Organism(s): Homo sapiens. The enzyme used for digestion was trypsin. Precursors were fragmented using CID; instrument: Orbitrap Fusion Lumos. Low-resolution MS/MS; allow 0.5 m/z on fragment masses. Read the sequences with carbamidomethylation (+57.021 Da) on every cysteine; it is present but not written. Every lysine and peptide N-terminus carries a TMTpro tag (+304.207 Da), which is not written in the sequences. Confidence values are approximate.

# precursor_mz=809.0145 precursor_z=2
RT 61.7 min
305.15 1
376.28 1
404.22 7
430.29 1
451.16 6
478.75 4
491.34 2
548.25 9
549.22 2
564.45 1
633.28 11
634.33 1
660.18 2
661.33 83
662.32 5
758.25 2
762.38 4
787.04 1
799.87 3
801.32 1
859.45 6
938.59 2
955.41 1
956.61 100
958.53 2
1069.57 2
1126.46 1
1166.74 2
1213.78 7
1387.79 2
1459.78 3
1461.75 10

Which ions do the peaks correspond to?
451.16: y1 +K
762.38: y4 +PTL
859.45: y5 +P
956.61: y6 +P
478.75: y6^2
1213.78: y9 +SGI
404.22: b1 +V
548.25: b3 +SG
661.33: b4 +I
758.25: b5 +P
1166.74: b9
633.28: a4
799.87: p-H2O^2
549.22: b3 13C
662.32: b4 13C

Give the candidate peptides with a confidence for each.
{"VSGIPPPTLK": "very high, 99%"}

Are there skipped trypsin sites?
No site was missed.

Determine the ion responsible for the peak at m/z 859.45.
Ion y5 is the peak at m/z 859.45: the last 5 residues (PPTLK), charge 1+.